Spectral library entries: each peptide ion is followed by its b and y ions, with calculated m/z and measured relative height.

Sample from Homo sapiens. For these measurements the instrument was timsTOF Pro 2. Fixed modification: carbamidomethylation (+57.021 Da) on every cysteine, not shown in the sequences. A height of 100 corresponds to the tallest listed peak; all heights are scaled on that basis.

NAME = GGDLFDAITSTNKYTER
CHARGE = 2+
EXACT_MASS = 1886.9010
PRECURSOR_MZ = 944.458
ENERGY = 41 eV
         m/e            I          Ion
     568.273           64           y4
     605.257          100           b6
     676.294           21           b7
     789.378           21           b8
     810.410           49           y6
     890.425           72           b9
     911.458           49           y7
     998.490           49           y8
    1099.538           64           y9
    1212.622           23          y10
    1283.659           21          y11
    1398.686          100          y12
    1545.754           87          y13

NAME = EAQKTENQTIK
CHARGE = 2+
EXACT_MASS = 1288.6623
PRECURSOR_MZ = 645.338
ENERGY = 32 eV
         m/e            I          Ion
     457.241          100           b4
     489.303           91           y4
     558.288           33           b5
     603.346           36           y5
     687.331           55           b6
     732.389           69           y6
     833.436           65           y7
     929.432           53           b8
     961.531           44           y8
    1030.480           44           b9
    1089.590           15           y9

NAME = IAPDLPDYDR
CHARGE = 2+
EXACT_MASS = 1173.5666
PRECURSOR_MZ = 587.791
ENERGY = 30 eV
         m/e            I          Ion
     397.208           30           b4
     453.209           21           y3
     510.292           26           b5
     568.236           11           y4
     665.289          100           y5
     778.373           24           y6
     893.400           23           y7
     990.453           25           y8
    1061.490           14           y9

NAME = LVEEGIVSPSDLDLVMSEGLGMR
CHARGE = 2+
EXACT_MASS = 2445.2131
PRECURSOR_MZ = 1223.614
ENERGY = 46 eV
         m/e            I          Ion
     363.181           37           y3
     528.266           56           b5
     533.286            4           y5
     641.350           54           b6
     662.329            4           y6
     740.419          100           b7
     749.361           26           y7
     827.451           18           b8
     880.402           38           y8
     979.470           17           y9
    1092.554           19          y10
    1126.563            4          b11
    1207.581            5          y11
    1239.647           22          b12
    1320.665           30          y12
    1522.724            9          y14
    1697.867           24          b16

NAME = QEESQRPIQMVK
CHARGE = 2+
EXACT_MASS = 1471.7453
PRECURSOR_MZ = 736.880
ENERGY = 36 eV
         m/e            I          Ion
     258.108          100           b2
     377.222           54           y3
     387.151           91           b3
     505.280           66           y4
     602.242           53           b5
     715.417           41           y6
     758.343           22           b6
     871.518           16           y7
     968.480           46           b8
     999.577           54           y8
    1086.609           38           y9
    1096.538           57           b9
    1215.651           88          y10
    1227.579           18          b10
    1344.694           38          y11

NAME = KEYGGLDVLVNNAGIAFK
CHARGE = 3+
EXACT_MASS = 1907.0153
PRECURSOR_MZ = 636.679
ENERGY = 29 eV
         m/e            I          Ion
     365.218           33           y3
     382.185           43         b7++
     417.727           31         y8++
     421.208           26           b3
     431.719           14         b8++
     467.261           31         y9++
     478.302           23           y4
     488.261           29         b9++
     523.803           36        y10++
     535.251           24           b5
     535.324           28           y5
     537.795           45        b10++
     573.338           37        y11++
     606.361           12           y6
     648.335           17           b6
     651.838           31        b12++
     687.357           60        b13++
     715.867           34        b14++
     720.404           22           y7
     763.362           41           b7
     834.447          100           y8
     862.430           83           b8
     881.462            5        b17++
     933.515           25           y9
     975.515           30           b9
    1046.599           17          y10
    1074.583           22          b10
    1188.626           16          b11

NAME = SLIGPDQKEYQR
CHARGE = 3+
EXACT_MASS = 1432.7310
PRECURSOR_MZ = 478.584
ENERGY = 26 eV
         m/e            I          Ion
     201.123            9           b2
     371.229           11           b4
     532.262           45         y8++
     560.773          100         y9++
     595.283           19           y4
     617.315           52        y10++
     723.378           13           y5
     851.437           11           y6
     966.464           13           y7

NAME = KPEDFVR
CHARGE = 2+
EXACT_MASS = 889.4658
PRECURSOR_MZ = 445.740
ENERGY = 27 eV
         m/e            I          Ion
     226.155            6           b2
     274.187            5           y2
     355.198           11           b3
     421.256           15           y3
     470.225            7           b4
     536.283           10           y4
     617.293            5           b5
     665.325           22           y5
     716.361            5           b6
     762.378          100           y6

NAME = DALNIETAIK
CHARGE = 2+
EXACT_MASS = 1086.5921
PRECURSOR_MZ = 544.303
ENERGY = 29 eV
         m/e            I          Ion
     260.197            4           y2
     300.155           12           b3
     331.234            8           y3
     414.198           16           b4
     432.282            9           y4
     527.282            6           b5
     561.324           47           y5
     656.325            3           b6
     674.408           58           y6
     757.373            1           b7
     788.451          100           y7
     828.410            2           b8
     901.535           33           y8
     941.494            1           b9
     972.572            3           y9

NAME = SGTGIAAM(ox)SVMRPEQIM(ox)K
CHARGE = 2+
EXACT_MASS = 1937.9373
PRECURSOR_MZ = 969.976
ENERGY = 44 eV
         m/e            I          Ion
     416.214           89           b5
     535.291          100           y4
     558.288           58           b7
     761.386           56           y6
    1452.701           55          y12
    1523.738           20          y13

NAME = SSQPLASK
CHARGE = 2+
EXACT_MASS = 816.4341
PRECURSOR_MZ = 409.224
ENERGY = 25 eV
         m/e            I          Ion
     234.145           25           y2
     303.130           25           b3
     305.182           56           y3
     400.183           22           b4
     418.266           25           y4
     515.319          100           y5
     643.377            8           y6
     730.409           19           y7